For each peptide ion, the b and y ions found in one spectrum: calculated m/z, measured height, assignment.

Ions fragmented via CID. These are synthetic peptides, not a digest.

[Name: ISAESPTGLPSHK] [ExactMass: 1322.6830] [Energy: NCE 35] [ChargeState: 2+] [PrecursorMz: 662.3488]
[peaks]
- 201.123[0.03] b2
- 272.160[0.02] b3
- 284.172[0.03] y2
- 370.208[0.01] y7(2+)
- 371.204[0.03] y3
- 401.203[0.09] b4
- 418.735[0.04] y8(2+)
- 462.251[0.12] y9(2+)
- 468.257[0.72] y4
- 488.235[0.07] b5
- 526.772[0.03] y10(2+)
- 562.291[0.27] y11(2+)
- 581.341[0.05] y5
- 585.288[0.02] b6
- 589.296[0.02] b12(2+)
- 605.807[0.42] y12(2+)
- 638.362[0.15] y6
- 686.336[0.02] b7
- 739.410[0.06] y7
- 743.357[0.06] b8
- 836.462[1.00] y8
- 856.441[0.31] b9
- 923.495[0.59] y9
- 953.494[0.02] b10
- 1040.526[0.01] b11
- 1052.537[0.12] y10
- 1123.574[0.09] y11
- 1177.585[0.07] b12
- 1210.606[0.02] y12

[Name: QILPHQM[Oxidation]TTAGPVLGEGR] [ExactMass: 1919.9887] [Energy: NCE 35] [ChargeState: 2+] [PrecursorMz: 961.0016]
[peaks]
- 355.234[0.01] b3
- 361.183[0.01] y3
- 418.204[0.07] y4
- 428.238[0.01] y9(2+)
- 452.287[0.01] b4
- 529.285[0.01] y11(2+)
- 531.289[0.06] y5
- 533.771[0.01] b9(2+)
- 569.290[0.01] b10(2+)
- 589.346[0.01] b5
- 630.357[0.01] y6
- 646.327[0.01] b12(2+)
- 666.832[0.01] y13(2+)
- 717.404[0.01] b6
- 727.410[0.07] y7
- 735.362[0.05] y14(2+)
- 752.403[0.13] b14(2+)
- 783.888[0.63] y15(2+)
- 784.431[1.00] y8
- 840.430[0.22] y16(2+)
- 845.435[0.01] b16(2+)
- 855.468[0.07] y9
- 864.440[0.01] b7
- 896.972[0.01] y17(2+)
- 956.516[0.01] y10
- 965.487[0.01] b8
- 1057.564[0.07] y11
- 1066.535[0.01] b9
- 1137.572[0.02] b10
- 1194.594[0.01] b11
- 1204.599[0.07] y12
- 1291.646[0.01] b12
- 1332.658[0.08] y13
- 1390.715[0.01] b13
- 1469.717[0.02] y14
- 1503.799[0.03] b14
- 1560.820[0.01] b15
- 1566.769[0.09] y15
- 1679.853[0.01] y16
- 1689.863[0.01] b16
- 1746.884[0.01] b17
- 1792.937[0.01] y17

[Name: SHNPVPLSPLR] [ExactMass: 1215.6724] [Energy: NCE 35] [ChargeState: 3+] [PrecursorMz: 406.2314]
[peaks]
- 144.605[0.01] y2(2+)
- 170.074[0.01] b3(2+)
- 175.119[0.01] y1
- 193.132[0.01] y3(2+)
- 218.601[0.01] b4(2+)
- 225.098[0.01] b2
- 236.648[0.01] y4(2+)
- 268.135[0.45] b5(2+)
- 288.203[0.01] y2
- 293.190[0.01] y5(2+)
- 316.661[0.02] b6(2+)
- 339.141[0.02] b3
- 341.716[1.00] y6(2+)
- 373.203[0.04] b7(2+)
- 385.256[0.02] y3
- 391.250[0.01] y7(2+)
- 416.719[0.03] b8(2+)
- 436.194[0.06] b4
- 439.777[0.01] y8(2+)
- 465.246[0.01] b9(2+)
- 472.288[0.05] y4
- 496.798[0.01] y9(2+)
- 535.262[0.38] b5
- 565.327[0.01] y10(2+)
- 585.372[0.01] y5
- 632.315[0.01] b6
- 682.425[0.48] y6
- 745.399[0.01] b7
- 832.431[0.01] b8